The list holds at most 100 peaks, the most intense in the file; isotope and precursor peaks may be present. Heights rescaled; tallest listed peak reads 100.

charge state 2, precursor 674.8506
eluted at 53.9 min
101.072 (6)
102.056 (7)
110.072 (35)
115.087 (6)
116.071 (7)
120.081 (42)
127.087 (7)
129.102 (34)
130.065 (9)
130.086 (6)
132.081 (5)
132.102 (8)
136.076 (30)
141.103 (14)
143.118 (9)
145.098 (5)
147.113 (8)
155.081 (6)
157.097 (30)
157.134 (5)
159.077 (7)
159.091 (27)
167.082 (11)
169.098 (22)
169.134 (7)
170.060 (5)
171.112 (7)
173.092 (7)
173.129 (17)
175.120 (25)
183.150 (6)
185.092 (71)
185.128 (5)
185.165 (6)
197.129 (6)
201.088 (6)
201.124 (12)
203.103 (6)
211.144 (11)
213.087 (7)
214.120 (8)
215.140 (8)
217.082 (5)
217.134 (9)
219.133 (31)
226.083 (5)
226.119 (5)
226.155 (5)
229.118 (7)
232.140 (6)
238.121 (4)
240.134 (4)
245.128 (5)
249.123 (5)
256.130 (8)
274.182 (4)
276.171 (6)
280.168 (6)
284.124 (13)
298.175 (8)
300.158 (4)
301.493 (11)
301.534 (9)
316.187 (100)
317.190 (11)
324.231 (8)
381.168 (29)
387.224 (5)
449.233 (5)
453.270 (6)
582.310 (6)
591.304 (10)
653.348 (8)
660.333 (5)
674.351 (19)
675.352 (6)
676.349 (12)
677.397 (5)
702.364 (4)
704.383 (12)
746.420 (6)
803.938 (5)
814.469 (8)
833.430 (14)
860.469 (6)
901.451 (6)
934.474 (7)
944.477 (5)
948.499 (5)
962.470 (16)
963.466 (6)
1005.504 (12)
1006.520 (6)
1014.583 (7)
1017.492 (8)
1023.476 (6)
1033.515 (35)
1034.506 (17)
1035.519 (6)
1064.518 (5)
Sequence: WGHPLLEEAPSL
Assignment confidence: 0.50
Close rivals: WGHPLIEEAPSL (prob. 0.50)
These differ only by I and L, which have the same mass.
Neutral mass: 1347.687 Da
Fragment assignments for the leading candidate:
- y1, 132.10
- y2, 219.13
- y3, 316.19
- y4, 387.22
- b3, 381.17
- b5, 591.30
- b6, 704.38
- b7, 833.43
- b8, 962.47
- b9, 1033.52
- y2-H2O, 201.12
- y3-H2O, 298.18
- b8-H2O, 944.48
- a8, 934.47
- int(APS-H2O), 238.12
- int(APS), 256.13
- int(PLL), 324.23
- int(PLLE), 453.27
- int(PLLEE), 582.31
- int(PLLEEA), 653.35
- Imm-E, 102.06
- Imm-H, 110.07
- Imm-W, 159.09
- y3 isotope, 317.19
- b8 isotope, 963.47

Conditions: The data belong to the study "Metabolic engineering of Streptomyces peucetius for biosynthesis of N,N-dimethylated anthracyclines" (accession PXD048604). This sample is of Streptomyces peucetius subsp. caesius origin. Peptides were generated by digestion with trypsin. Instrument: Q Exactive HF, HCD.